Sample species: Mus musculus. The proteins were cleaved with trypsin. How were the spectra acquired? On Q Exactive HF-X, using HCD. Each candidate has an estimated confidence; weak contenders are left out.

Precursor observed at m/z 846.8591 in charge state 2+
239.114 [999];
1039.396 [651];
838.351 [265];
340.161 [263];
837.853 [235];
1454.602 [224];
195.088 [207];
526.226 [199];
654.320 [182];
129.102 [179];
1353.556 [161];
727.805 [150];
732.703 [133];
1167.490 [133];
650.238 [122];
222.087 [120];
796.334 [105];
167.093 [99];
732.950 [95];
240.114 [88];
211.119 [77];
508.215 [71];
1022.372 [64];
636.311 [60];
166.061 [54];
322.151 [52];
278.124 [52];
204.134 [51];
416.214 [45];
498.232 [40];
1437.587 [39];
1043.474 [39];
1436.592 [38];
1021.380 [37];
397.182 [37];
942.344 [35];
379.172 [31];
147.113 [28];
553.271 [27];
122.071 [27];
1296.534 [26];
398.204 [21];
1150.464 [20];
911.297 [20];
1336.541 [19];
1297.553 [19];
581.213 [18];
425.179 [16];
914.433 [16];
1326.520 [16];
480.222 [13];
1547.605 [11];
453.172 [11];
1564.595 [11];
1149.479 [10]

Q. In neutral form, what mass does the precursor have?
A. 1691.704 Da, obtained as 2 × (m/z − 1.00728).

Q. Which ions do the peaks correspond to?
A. 211.119 = a2; 239.114 = b2; 322.151 = b3-H2O; 340.161 = b3; 379.172 = b4-H2O; 397.182 = b4; 416.214 = int TGEK; 425.179 = int HTGE; 498.232 = a5; 508.215 = b5-H2O; 526.226 = b5; 636.311 = b6-H2O; 650.238 = y6; 654.320 = b6; 727.805 = y13^2; 796.334 = y14^2; 837.853 = precursor-H2O^2; 838.351 = precursor-NH3^2; 914.433 = b8; 942.344 = y8; 1021.380 = y9-H2O; 1022.372 = y9-NH3; 1039.396 = y9; 1043.474 = b9; 1149.479 = y10-H2O; 1150.464 = y10-NH3; 1167.490 = y10; 1296.534 = y11; 1353.556 = y12; 1436.592 = y13-H2O; 1437.587 = y13-NH3; 1454.602 = y13

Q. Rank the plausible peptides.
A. THTGEKPYECPDCGR (99%)